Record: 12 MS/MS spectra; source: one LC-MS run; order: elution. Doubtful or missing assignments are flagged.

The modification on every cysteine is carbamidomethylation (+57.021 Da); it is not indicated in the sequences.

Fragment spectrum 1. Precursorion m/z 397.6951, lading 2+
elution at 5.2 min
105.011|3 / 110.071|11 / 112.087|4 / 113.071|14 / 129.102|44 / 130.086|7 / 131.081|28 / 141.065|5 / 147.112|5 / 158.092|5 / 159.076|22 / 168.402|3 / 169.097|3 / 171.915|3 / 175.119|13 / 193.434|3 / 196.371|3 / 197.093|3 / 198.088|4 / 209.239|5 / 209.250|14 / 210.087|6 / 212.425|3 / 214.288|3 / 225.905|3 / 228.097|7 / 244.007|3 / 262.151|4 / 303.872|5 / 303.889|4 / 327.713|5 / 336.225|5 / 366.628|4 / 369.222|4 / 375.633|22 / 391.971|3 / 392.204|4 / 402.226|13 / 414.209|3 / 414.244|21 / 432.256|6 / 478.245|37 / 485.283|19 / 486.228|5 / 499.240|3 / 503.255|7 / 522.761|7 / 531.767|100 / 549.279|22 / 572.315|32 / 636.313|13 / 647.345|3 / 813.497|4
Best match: GTSAGM[Oxidation]VR [80%]
Assignments:
105.011|3 (n/a) / 110.071|11 (n/a) / 112.087|4 (imm(R-NH3)) / 113.071|14 (n/a) / 129.102|44 (n/a) / 130.086|7 (n/a) / 131.081|28 (a_2) / 141.065|5 (b_2-H2O) / 147.112|5 (n/a) / 158.092|5 (y_1-NH3) / 159.076|22 (b_2) / 168.402|3 (n/a) / 169.097|3 (n/a) / 171.915|3 (n/a) / 175.119|13 (y_1) / 193.434|3 (n/a) / 196.371|3 (n/a) / 197.093|3 (n/a) / 198.088|4 (n/a) / 209.239|5 (n/a) / 209.250|14 (n/a) / 210.087|6 (n/a) / 212.425|3 (n/a) / 214.288|3 (n/a) / 225.905|3 (n/a) / 228.097|7 (b_3-H2O) / 244.007|3 (n/a) / 262.151|4 (n/a) / 303.872|5 (n/a) / 303.889|4 (n/a) / 327.713|5 (n/a) / 336.225|5 (n/a) / 366.628|4 (n/a) / 369.222|4 (n/a) / 375.633|22 (n/a) / 391.971|3 (n/a) / 392.204|4 (n/a) / 402.226|13 (n/a) / 414.209|3 (n/a) / 414.244|21 (y_4-CH4SO) / 432.256|6 (n/a) / 478.245|37 (y_4) / 485.283|19 (y_5-CH4SO) / 486.228|5 (n/a) / 499.240|3 (n/a) / 503.255|7 (n/a) / 522.761|7 (n/a) / 531.767|100 (n/a) / 549.279|22 (y_5) / 572.315|32 (y_6-CH4SO) / 636.313|13 (y_6) / 647.345|3 (n/a) / 813.497|4 (n/a)

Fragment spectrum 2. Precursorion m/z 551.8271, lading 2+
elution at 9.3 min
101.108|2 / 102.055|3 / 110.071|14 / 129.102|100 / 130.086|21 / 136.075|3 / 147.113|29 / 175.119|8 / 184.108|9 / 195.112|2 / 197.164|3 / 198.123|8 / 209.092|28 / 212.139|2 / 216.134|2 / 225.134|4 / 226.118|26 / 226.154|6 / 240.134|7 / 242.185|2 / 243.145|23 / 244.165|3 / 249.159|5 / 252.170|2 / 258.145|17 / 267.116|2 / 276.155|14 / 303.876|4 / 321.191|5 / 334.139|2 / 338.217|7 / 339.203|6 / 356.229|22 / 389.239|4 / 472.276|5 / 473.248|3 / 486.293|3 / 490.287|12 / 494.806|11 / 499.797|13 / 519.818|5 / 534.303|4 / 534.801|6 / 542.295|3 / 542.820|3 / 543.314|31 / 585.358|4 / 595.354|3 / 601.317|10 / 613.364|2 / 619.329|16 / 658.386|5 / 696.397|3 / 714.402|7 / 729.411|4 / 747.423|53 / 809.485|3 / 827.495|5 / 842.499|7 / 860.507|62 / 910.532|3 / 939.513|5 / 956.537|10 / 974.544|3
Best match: unassigned

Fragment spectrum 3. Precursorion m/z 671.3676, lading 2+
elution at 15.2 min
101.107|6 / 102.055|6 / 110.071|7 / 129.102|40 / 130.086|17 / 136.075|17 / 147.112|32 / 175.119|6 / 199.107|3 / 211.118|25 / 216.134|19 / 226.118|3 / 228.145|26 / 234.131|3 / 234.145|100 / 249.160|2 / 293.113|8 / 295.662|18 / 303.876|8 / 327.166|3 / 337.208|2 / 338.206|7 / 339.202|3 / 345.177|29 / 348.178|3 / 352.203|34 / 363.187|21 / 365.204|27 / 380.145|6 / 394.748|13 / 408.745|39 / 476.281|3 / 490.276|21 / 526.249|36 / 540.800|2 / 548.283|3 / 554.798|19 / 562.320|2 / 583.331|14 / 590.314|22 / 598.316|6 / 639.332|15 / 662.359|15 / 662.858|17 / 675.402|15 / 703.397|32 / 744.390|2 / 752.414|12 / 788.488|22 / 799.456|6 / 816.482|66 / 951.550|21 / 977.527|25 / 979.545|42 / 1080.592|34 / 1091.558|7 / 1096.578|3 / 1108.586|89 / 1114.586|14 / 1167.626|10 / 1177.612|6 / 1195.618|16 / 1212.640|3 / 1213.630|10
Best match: ARHPQLLYESK [99%]
Formula: C60H96N18O17
Mass error: +0.4 ppm
Intensity explained: 93%
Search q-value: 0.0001
From protein: Casein kinase I isoform alpha (CSNK1A1, P48729)
Residues: 52-62
Species: Homo sapiens
Assignments:
101.107|6 (imm(K)) / 102.055|6 (imm(E)) / 110.071|7 (imm(H)) / 129.102|40 (y_1-H2O) / 130.086|17 (y_1-NH3) / 136.075|17 (imm(Y)) / 147.112|32 (y_1) / 175.119|6 (n/a) / 199.107|3 (n/a) / 211.118|25 (b_2-NH3) / 216.134|19 (y_2-H2O) / 226.118|3 (internal PQ) / 228.145|26 (b_2) / 234.131|3 (n/a) / 234.145|100 (y_2) / 249.160|2 (n/a) / 293.113|8 (internal YE) / 295.662|18 (b_5 2+) / 303.876|8 (n/a) / 327.166|3 (n/a) / 337.208|2 (a_3) / 338.206|7 (n/a) / 339.202|3 (internal PQL) / 345.177|29 (y_3-H2O) / 348.178|3 (b_3-NH3) / 352.203|34 (b_6 2+) / 363.187|21 (y_3) / 365.204|27 (b_3) / 380.145|6 (internal YES) / 394.748|13 (n/a) / 408.745|39 (b_7 2+) / 476.281|3 (n/a) / 490.276|21 (b_8 2+) / 526.249|36 (y_4) / 540.800|2 (n/a) / 548.283|3 (n/a) / 554.798|19 (b_9 2+) / 562.320|2 (a_5) / 583.331|14 (n/a) / 590.314|22 (b_5) / 598.316|6 (b_10 2+) / 639.332|15 (y_5) / 662.359|15 (p-H2O 2+) / 662.858|17 (p-NH3 2+) / 675.402|15 (a_6) / 703.397|32 (b_6) / 744.390|2 (internal PQLLYE) / 752.414|12 (y_6) / 788.488|22 (a_7) / 799.456|6 (b_7-NH3) / 816.482|66 (b_7) / 951.550|21 (a_8) / 977.527|25 (y_8) / 979.545|42 (b_8) / 1080.592|34 (a_9) / 1091.558|7 (b_9-NH3) / 1096.578|3 (y_9-H2O) / 1108.586|89 (b_9) / 1114.586|14 (y_9) / 1167.626|10 (a_10) / 1177.612|6 (b_10-H2O) / 1195.618|16 (b_10) / 1212.640|3 (n/a) / 1213.630|10 (n/a)

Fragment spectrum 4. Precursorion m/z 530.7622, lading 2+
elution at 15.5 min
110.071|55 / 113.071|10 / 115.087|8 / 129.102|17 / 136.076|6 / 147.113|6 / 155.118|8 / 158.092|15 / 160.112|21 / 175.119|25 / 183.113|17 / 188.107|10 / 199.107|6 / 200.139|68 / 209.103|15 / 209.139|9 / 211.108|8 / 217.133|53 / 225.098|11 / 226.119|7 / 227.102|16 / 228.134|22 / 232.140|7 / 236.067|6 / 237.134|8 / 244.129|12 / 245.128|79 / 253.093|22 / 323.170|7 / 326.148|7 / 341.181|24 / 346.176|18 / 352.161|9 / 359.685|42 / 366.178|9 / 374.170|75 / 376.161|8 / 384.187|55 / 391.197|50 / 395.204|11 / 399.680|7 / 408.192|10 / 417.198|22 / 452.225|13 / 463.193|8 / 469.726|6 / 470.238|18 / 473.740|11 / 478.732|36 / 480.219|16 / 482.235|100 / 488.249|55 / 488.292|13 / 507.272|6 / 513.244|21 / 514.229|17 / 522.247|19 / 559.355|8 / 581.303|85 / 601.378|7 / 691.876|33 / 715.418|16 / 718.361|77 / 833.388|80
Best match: not identified

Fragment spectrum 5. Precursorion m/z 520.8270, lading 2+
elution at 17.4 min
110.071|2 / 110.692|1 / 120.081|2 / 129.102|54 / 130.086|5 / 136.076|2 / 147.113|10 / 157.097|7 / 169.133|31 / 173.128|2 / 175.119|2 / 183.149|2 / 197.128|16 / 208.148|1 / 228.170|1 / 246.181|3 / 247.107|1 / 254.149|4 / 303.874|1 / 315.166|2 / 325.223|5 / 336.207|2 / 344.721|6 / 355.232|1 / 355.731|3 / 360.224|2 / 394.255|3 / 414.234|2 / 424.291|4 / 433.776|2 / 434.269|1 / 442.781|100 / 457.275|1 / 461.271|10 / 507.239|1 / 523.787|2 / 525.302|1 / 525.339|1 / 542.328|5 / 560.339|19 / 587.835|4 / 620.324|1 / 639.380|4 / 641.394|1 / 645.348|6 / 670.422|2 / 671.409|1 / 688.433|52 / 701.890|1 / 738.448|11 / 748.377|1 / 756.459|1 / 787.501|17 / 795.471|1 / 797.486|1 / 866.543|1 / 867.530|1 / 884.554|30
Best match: GVPVKVTNVK [99%]
Formula: C47H85N13O13
Mass error: +0.4 ppm
Intensity explained: 88%
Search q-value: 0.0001
From protein: Argininosuccinate synthase (ASS1, P00966)
Residues: 230-239
Species: Homo sapiens
Assignments:
110.071|2 (n/a) / 110.692|1 (n/a) / 120.081|2 (n/a) / 129.102|54 (a_2) / 130.086|5 (y_1-NH3) / 136.076|2 (n/a) / 147.113|10 (y_1) / 157.097|7 (b_2) / 169.133|31 (internal VP-CO) / 173.128|2 (n/a) / 175.119|2 (n/a) / 183.149|2 (n/a) / 197.128|16 (internal VP) / 208.148|1 (n/a) / 228.170|1 (y_2-H2O) / 246.181|3 (y_2) / 247.107|1 (n/a) / 254.149|4 (b_3) / 303.874|1 (n/a) / 315.166|2 (internal VTN) / 325.223|5 (internal PVK) / 336.207|2 (y_6-NH3 2+) / 344.721|6 (y_6 2+) / 355.232|1 (n/a) / 355.731|3 (n/a) / 360.224|2 (y_3) / 394.255|3 (y_7 2+) / 414.234|2 (internal VTNV) / 424.291|4 (internal VPVK) / 433.776|2 (y_8-H2O 2+) / 434.269|1 (y_8-NH3 2+) / 442.781|100 (y_8 2+) / 457.275|1 (n/a) / 461.271|10 (y_4) / 507.239|1 (n/a) / 523.787|2 (n/a) / 525.302|1 (n/a) / 525.339|1 (internal PVKVT) / 542.328|5 (y_5-H2O) / 560.339|19 (y_5) / 587.835|4 (n/a) / 620.324|1 (n/a) / 639.380|4 (internal PVKVTN) / 641.394|1 (n/a) / 645.348|6 (n/a) / 670.422|2 (y_6-H2O) / 671.409|1 (y_6-NH3) / 688.433|52 (y_6) / 701.890|1 (n/a) / 738.448|11 (n/a) / 748.377|1 (n/a) / 756.459|1 (n/a) / 787.501|17 (y_7) / 795.471|1 (b_8) / 797.486|1 (n/a) / 866.543|1 (y_8-H2O) / 867.530|1 (y_8-NH3) / 884.554|30 (y_8)

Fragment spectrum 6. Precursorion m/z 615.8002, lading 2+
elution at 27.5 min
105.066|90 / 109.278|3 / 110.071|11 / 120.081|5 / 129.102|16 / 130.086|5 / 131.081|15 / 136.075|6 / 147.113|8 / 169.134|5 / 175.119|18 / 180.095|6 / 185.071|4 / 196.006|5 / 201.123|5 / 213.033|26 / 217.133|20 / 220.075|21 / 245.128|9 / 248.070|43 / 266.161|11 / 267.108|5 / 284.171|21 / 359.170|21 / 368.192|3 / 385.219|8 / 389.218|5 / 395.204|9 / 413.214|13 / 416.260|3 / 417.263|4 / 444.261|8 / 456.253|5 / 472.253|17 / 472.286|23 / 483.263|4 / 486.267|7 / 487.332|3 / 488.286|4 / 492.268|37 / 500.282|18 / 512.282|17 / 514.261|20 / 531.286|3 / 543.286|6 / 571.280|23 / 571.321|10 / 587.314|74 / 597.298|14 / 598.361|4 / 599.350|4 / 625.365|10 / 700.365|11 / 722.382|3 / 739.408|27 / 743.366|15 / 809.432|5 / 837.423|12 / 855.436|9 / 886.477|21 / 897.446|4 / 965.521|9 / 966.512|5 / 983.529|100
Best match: SCPFNIVEHK [99%]
Formula: C54H83N15O16S
Mass error: -0.4 ppm
Intensity explained: 47%
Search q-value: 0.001
From protein: F-box only protein 40 (FBXO40, Q9UH90)
Residues: 666-675
Species: Homo sapiens
Assignments:
105.066|90 (n/a) / 109.278|3 (n/a) / 110.071|11 (imm(H)) / 120.081|5 (imm(F)) / 129.102|16 (y_1-H2O) / 130.086|5 (y_1-NH3) / 131.081|15 (n/a) / 136.075|6 (n/a) / 147.113|8 (y_1) / 169.134|5 (n/a) / 175.119|18 (n/a) / 180.095|6 (n/a) / 185.071|4 (n/a) / 196.006|5 (n/a) / 201.123|5 (n/a) / 213.033|26 (n/a) / 217.133|20 (n/a) / 220.075|21 (a_2) / 245.128|9 (n/a) / 248.070|43 (b_2) / 266.161|11 (y_2-H2O) / 267.108|5 (n/a) / 284.171|21 (y_2) / 359.170|21 (internal PFN) / 368.192|3 (n/a) / 385.219|8 (n/a) / 389.218|5 (n/a) / 395.204|9 (y_3-H2O) / 413.214|13 (y_3) / 416.260|3 (n/a) / 417.263|4 (n/a) / 444.261|8 (n/a) / 456.253|5 (n/a) / 472.253|17 (internal PFNI) / 472.286|23 (n/a) / 483.263|4 (y_8-H2O 2+) / 486.267|7 (n/a) / 487.332|3 (n/a) / 488.286|4 (n/a) / 492.268|37 (y_8 2+) / 500.282|18 (n/a) / 512.282|17 (y_4) / 514.261|20 (n/a) / 531.286|3 (n/a) / 543.286|6 (n/a) / 571.280|23 (n/a) / 571.321|10 (internal PFNIV) / 587.314|74 (n/a) / 597.298|14 (n/a) / 598.361|4 (n/a) / 599.350|4 (n/a) / 625.365|10 (y_5) / 700.365|11 (internal PFNIVE) / 722.382|3 (y_6-NH3) / 739.408|27 (y_6) / 743.366|15 (n/a) / 809.432|5 (n/a) / 837.423|12 (n/a) / 855.436|9 (n/a) / 886.477|21 (y_7) / 897.446|4 (n/a) / 965.521|9 (y_8-H2O) / 966.512|5 (y_8-NH3) / 983.529|100 (y_8)

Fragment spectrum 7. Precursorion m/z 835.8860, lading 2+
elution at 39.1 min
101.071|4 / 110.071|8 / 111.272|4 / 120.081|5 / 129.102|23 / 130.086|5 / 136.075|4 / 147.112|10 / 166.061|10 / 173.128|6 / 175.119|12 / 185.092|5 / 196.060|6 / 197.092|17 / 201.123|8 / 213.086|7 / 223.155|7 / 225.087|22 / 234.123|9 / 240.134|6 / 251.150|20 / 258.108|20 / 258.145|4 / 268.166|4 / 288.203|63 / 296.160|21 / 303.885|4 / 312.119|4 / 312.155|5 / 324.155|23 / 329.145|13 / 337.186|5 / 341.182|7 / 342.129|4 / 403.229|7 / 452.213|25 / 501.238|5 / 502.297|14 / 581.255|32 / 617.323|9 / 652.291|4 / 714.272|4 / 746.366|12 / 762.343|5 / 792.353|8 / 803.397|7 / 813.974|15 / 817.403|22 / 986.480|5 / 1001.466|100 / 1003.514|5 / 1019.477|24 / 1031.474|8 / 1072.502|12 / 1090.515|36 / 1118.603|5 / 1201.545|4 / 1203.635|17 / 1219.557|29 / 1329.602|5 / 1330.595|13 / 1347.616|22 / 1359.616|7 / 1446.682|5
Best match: none found

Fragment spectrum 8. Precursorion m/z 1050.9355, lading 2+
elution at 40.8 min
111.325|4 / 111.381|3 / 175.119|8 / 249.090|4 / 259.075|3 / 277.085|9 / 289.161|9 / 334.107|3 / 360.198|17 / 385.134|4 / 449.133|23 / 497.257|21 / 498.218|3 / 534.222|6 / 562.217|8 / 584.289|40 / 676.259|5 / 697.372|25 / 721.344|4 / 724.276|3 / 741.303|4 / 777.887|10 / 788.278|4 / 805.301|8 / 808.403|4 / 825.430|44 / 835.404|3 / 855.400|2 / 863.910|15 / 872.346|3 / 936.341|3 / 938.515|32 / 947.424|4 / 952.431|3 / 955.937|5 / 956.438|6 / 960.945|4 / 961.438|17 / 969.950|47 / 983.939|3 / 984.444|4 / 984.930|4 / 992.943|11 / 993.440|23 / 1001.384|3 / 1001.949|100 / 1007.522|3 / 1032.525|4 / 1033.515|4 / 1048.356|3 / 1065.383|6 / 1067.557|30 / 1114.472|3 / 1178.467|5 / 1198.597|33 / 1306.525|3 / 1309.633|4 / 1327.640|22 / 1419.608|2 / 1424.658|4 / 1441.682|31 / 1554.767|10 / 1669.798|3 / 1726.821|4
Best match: unassigned

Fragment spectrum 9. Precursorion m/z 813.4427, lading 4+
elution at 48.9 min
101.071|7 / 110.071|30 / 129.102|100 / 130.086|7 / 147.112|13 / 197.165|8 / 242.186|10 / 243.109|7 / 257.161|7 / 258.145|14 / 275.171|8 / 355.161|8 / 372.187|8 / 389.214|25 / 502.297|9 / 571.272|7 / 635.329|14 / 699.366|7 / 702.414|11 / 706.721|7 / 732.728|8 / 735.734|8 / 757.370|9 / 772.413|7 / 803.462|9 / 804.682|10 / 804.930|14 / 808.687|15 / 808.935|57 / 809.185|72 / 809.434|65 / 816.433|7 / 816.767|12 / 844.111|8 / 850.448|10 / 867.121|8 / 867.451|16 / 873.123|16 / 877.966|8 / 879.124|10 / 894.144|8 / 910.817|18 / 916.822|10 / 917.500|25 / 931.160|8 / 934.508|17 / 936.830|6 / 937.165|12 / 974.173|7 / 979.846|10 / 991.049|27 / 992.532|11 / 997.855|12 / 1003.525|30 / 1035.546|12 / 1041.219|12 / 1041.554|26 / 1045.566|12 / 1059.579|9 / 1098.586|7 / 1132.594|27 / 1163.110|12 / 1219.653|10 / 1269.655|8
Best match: unidentified

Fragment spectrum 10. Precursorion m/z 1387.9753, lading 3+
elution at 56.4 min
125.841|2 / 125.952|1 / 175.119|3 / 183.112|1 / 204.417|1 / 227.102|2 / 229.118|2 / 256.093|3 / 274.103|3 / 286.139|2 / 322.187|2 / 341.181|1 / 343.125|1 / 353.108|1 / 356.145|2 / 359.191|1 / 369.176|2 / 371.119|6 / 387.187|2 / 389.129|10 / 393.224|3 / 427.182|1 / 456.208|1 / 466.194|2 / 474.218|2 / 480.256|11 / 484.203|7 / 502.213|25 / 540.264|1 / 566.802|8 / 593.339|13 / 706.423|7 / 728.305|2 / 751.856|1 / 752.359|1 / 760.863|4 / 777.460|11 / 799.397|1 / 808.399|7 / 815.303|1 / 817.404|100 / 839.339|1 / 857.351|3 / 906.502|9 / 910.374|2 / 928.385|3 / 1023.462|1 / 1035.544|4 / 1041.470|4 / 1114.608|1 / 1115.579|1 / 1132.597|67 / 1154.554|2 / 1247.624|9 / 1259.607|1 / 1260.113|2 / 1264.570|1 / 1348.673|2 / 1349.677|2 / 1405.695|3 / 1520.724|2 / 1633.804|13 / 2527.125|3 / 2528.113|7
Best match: no confident match

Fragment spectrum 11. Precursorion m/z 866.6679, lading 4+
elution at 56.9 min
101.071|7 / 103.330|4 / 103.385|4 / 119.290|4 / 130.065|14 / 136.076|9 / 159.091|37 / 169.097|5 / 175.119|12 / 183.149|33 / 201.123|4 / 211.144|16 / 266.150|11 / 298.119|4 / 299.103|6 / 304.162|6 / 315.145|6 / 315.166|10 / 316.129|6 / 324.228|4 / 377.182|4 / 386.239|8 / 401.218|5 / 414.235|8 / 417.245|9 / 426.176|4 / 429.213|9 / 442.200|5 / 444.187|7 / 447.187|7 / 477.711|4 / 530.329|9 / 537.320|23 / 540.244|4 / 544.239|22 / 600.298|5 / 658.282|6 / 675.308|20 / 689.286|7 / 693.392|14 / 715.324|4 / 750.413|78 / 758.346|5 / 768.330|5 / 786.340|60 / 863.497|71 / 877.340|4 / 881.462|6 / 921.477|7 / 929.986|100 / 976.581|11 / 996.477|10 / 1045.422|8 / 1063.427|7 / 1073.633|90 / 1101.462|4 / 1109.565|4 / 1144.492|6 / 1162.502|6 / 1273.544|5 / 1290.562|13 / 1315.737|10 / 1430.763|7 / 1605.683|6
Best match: ISNVGEDSCTVQWEPPAYDGGQPILGYILER [99%]
Formula: C153H231N39O51S
Mass error: +0.7 ppm
Intensity explained: 80%
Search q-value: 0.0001
From protein: Myosin-binding protein C, cardiac-type (MYBPC3, Q14896)
Residues: 780-810
Species: Homo sapiens
Assignments:
101.071|7 (imm(Q)) / 103.330|4 (n/a) / 103.385|4 (n/a) / 119.290|4 (n/a) / 130.065|14 (n/a) / 136.076|9 (imm(Y)) / 159.091|37 (imm(W)) / 169.097|5 (internal PA) / 175.119|12 (y_1) / 183.149|33 (internal PI-CO) / 201.123|4 (b_2) / 211.144|16 (internal PI) / 266.150|11 (internal PPA) / 298.119|4 (internal WE-H2O) / 299.103|6 (n/a) / 304.162|6 (y_2) / 315.145|6 (internal QW) / 315.166|10 (b_3) / 316.129|6 (internal WE) / 324.228|4 (internal PIL) / 377.182|4 (n/a) / 386.239|8 (a_4) / 401.218|5 (n/a) / 414.235|8 (b_4) / 417.245|9 (y_3) / 426.176|4 (internal QWE-H2O) / 429.213|9 (internal PPAY) / 442.200|5 (n/a) / 444.187|7 (internal QWE) / 447.187|7 (internal PAYD) / 477.711|4 (n/a) / 530.329|9 (y_4) / 537.320|23 (y_9 2+) / 540.244|4 (n/a) / 544.239|22 (internal PPAYD) / 600.298|5 (b_6) / 658.282|6 (n/a) / 675.308|20 (n/a) / 689.286|7 (n/a) / 693.392|14 (y_5) / 715.324|4 (b_7) / 750.413|78 (y_6) / 758.346|5 (n/a) / 768.330|5 (n/a) / 786.340|60 (n/a) / 863.497|71 (y_7) / 877.340|4 (n/a) / 881.462|6 (y_16 2+) / 921.477|7 (y_17-NH3 2+) / 929.986|100 (y_17 2+) / 976.581|11 (y_8) / 996.477|10 (n/a) / 1045.422|8 (b_10-H2O) / 1063.427|7 (b_10) / 1073.633|90 (y_9) / 1101.462|4 (n/a) / 1109.565|4 (n/a) / 1144.492|6 (b_11-H2O) / 1162.502|6 (b_11) / 1273.544|5 (b_12-NH3) / 1290.562|13 (b_12) / 1315.737|10 (y_12) / 1430.763|7 (y_13) / 1605.683|6 (b_14)

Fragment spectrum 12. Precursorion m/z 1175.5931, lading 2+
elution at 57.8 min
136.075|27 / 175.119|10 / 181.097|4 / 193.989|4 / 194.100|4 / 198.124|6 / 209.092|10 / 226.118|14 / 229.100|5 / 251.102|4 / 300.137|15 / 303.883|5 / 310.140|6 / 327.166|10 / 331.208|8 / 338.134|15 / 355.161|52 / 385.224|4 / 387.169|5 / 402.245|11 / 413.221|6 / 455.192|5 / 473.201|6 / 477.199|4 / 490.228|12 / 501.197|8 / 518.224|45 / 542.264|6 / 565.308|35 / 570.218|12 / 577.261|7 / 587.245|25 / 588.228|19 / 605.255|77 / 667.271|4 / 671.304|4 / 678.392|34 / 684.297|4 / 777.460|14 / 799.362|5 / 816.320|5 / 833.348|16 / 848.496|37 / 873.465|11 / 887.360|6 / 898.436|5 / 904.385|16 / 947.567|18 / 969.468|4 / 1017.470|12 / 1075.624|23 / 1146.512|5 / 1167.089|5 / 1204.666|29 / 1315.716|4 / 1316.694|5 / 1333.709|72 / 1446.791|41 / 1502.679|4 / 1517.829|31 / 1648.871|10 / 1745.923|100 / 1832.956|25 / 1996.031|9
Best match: unassigned

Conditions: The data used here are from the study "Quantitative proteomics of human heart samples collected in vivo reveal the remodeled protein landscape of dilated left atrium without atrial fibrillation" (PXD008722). Biological source: Homo sapiens. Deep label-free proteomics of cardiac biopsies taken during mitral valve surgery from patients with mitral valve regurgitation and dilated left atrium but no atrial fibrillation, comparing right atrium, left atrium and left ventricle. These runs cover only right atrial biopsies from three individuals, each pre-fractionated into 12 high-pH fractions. Conditions of this sample: material: right atrium biopsy; clinical group: mitral valve regurgitation; fraction: 12. The protease here was trypsin. For these measurements the instrument was Q Exactive and fragmentation was done by HCD.